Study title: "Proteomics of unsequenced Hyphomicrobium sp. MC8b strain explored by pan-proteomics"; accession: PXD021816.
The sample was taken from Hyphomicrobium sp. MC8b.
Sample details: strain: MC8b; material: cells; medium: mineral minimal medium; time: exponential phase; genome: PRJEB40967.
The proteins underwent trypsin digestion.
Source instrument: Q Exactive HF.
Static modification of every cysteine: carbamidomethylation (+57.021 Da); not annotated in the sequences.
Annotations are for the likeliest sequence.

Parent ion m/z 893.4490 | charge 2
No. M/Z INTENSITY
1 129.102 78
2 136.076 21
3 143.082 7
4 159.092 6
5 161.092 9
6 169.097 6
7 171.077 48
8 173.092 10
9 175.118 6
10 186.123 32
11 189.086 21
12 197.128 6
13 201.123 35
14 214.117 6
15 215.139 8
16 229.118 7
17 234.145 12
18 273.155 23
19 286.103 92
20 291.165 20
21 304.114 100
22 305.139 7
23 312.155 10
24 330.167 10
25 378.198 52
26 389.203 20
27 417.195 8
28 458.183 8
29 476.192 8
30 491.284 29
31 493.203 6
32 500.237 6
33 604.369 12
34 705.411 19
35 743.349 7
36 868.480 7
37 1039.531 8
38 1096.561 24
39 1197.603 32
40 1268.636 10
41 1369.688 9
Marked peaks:
ion	m/z
y2	234.145
y3	291.165
y4	378.198
y5	491.284
y6	604.369
y7	705.411
y8	868.480
y10	1039.531
y11	1096.561
y12	1197.603
y13	1268.636
y14	1369.688
b2	189.086
b3	304.114
b4	417.195
y3-H2O	273.155
b2-H2O	171.077
b3-H2O	286.103
b5-H2O	500.237
a2	161.092
a4	389.203
TA internal	173.092
GK internal	186.123
IT-H2O internal	197.128
LS internal	201.123
IT internal	215.139
DI internal	229.118
TDI-H2O internal	312.155
TDI internal	330.167
imm. Y	136.076
Match: STDITATGGNYTLLSGKS
P(correct): 0.99
Other possibilities: none found
Chemical formula: C75H124N20O30
Monoisotopic mass: 1784.8792 Da
Cleavages seen: 14 of 17
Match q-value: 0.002
Observed mass: 1784.883 Da
Termini: one end was not made by the enzyme
Order not shown by the fragments: S1-T2, G9-N10, K17-S18